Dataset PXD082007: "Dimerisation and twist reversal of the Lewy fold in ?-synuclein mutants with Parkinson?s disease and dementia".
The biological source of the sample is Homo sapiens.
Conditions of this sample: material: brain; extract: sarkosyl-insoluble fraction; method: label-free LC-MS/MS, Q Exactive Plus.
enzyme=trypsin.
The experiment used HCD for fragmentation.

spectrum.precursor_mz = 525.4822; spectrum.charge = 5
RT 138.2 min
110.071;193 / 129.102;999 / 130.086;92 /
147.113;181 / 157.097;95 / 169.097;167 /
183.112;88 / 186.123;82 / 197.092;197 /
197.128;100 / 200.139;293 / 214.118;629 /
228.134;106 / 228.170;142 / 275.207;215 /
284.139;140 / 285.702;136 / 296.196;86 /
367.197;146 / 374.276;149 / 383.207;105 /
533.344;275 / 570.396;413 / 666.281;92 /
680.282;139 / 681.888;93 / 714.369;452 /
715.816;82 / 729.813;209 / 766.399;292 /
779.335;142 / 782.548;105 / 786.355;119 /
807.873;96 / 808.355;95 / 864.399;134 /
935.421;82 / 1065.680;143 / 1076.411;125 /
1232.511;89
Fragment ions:
ion	m/z
y1-18	129.10
b2	214.12
y18(3+)	714.37
y5	570.40
internal NL-28	200.14
y20(3+)	766.40
y9(2+)	533.34
y2	275.21
b2-17	197.09
immonium H	110.07
y1	147.11
y3	374.28
b4-17	367.20
y9	1065.68
internal VK	228.17
internal PW	284.14
y5(2+)	285.70
internal NL	228.13
internal PWV	383.21
y7	782.55
internal PV	197.13
internal GV	157.10
y11(2+)	681.89
y1-17	130.09
internal PVV	296.20
a2	186.12
Best hit: VNLGVGAYRTDDC[Carbamidomethyl]HPWVLPVVKK - 90%
Molecular formula: C119H187N33O32S
Monoisotopic mass: 2622.3741 Da
Mass error: +0.2 ppm
Intensity explained: 78%
Cleavages seen: 10 of 22
Source protein: Aspartate aminotransferase, cytoplasmic (GOT1, P17174)
Protein positions: 34-56
Organism: Homo sapiens
Observed mass: 2622.375 Da
Stretches of unproven order: V1-N2, G4-V5, G6-D12, C13-H14, P15-W16, V17-L18, P19-V20